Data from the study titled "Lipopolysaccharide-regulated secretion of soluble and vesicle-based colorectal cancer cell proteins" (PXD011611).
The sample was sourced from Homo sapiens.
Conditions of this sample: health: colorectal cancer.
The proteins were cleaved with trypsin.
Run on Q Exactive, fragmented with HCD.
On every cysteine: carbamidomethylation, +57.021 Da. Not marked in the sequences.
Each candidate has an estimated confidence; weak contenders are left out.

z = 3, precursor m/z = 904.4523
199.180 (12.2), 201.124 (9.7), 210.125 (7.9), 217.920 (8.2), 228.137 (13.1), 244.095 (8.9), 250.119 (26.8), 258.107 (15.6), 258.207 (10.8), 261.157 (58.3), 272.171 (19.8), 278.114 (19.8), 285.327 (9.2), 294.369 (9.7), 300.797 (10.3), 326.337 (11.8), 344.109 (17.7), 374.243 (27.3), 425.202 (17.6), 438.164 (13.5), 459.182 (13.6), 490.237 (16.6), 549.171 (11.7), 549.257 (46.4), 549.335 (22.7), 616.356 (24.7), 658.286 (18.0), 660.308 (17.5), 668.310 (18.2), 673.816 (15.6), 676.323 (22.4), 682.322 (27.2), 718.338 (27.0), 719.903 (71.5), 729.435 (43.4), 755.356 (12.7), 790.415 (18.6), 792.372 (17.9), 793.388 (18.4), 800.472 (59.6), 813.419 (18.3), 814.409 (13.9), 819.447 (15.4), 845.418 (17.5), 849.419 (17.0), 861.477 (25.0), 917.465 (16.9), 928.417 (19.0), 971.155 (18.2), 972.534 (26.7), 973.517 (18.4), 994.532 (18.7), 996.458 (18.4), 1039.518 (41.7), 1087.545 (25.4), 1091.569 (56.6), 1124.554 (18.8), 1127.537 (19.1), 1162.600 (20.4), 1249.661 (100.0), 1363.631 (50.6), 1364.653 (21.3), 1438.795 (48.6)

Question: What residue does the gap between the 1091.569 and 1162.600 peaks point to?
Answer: Gap 71.031: alanine (A), residue mass 71.037.

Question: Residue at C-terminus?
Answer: K = lysine.

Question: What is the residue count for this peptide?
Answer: Number of residues: 24.

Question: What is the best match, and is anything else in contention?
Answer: RLFAQLAGDDM[Oxidation]EVSATELM[Oxidation]NILNK
Probability correct: 99%

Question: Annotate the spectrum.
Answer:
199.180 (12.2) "?", 201.124 (9.7) "?", 210.125 (7.9) "?", 217.920 (8.2) "?", 228.137 (13.1) "?", 244.095 (8.9) "?", 250.119 (26.8) "?", 258.107 (15.6) "?", 258.207 (10.8) "?", 261.157 (58.3) "y2", 272.171 (19.8) "?", 278.114 (19.8) "?", 285.327 (9.2) "?", 294.369 (9.7) "?", 300.797 (10.3) "?", 326.337 (11.8) "?", 344.109 (17.7) "?", 374.243 (27.3) "y3", 425.202 (17.6) "?", 438.164 (13.5) "?", 459.182 (13.6) "?", 490.237 (16.6) "?", 549.171 (11.7) "?", 549.257 (46.4) "?", 549.335 (22.7) "?", 616.356 (24.7) "b5", 658.286 (18.0) "?", 660.308 (17.5) "?", 668.310 (18.2) "?", 673.816 (15.6) "b12-17^2", 676.323 (22.4) "?", 682.322 (27.2) "b12^2", 718.338 (27.0) "?", 719.903 (71.5) "?", 729.435 (43.4) "b6", 755.356 (12.7) "?", 790.415 (18.6) "?", 792.372 (17.9) "?", 793.388 (18.4) "?", 800.472 (59.6) "b7", 813.419 (18.3) "?", 814.409 (13.9) "?", 819.447 (15.4) "?", 845.418 (17.5) "?", 849.419 (17.0) "?", 861.477 (25.0) "y7", 917.465 (16.9) "?", 928.417 (19.0) "?", 971.155 (18.2) "?", 972.534 (26.7) "b9", 973.517 (18.4) "y8-17", 994.532 (18.7) "?", 996.458 (18.4) "?", 1039.518 (41.7) "?", 1087.545 (25.4) "b10", 1091.569 (56.6) "y9", 1124.554 (18.8) "?", 1127.537 (19.1) "?", 1162.600 (20.4) "y10", 1249.661 (100.0) "y11", 1363.631 (50.6) "b12", 1364.653 (21.3) "?", 1438.795 (48.6) "?"

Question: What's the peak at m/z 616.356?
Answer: Assignment for m/z 616.356: b5, i.e. the first 5 residues (RLFAQ), charge 1+.

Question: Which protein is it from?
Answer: Calpain small subunit 1 (CAPNS1, P04632), residues 103 to 126.

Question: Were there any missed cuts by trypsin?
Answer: Missed cleavage count: 1; located after R1.

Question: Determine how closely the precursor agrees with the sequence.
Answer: Taking 904.4508 as the calculated m/z, the error equals +1.6 ppm.